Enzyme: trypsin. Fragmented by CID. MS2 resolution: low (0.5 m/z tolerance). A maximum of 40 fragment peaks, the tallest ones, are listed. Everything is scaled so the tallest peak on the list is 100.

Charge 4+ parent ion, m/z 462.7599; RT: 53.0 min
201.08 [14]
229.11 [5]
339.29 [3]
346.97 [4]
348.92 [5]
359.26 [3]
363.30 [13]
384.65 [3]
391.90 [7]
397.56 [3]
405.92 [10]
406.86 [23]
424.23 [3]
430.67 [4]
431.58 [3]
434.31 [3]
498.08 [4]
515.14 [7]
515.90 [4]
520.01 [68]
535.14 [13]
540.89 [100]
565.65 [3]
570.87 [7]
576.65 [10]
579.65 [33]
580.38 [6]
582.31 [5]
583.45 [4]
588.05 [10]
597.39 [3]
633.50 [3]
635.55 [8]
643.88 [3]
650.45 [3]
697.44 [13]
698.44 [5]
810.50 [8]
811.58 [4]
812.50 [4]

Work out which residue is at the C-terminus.
Residue: lysine (K).

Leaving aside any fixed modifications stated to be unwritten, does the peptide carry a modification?
No modification to report.

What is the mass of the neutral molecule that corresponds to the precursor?
In daltons, 1847.010, from (m/z − 1.00728) × 4.

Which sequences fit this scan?
DIKPENLLISHNDVLK, probability 99%

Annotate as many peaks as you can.
540.89 is y14+++; 520.01 is y9++; 406.86 is y7++; 201.08 is a2; 697.44 is b6; 363.30 is y6++; 535.14 is y14-H2O+++ or y14-NH3+++; 405.92 is b7++; 576.65 is y10++; 698.44 is b6 iso1; 229.11 is b2; 812.50 is y7; 359.26 is y3; 339.29 is b3-H2O; 633.50 is y11++

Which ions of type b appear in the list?
b2, b6 and b7.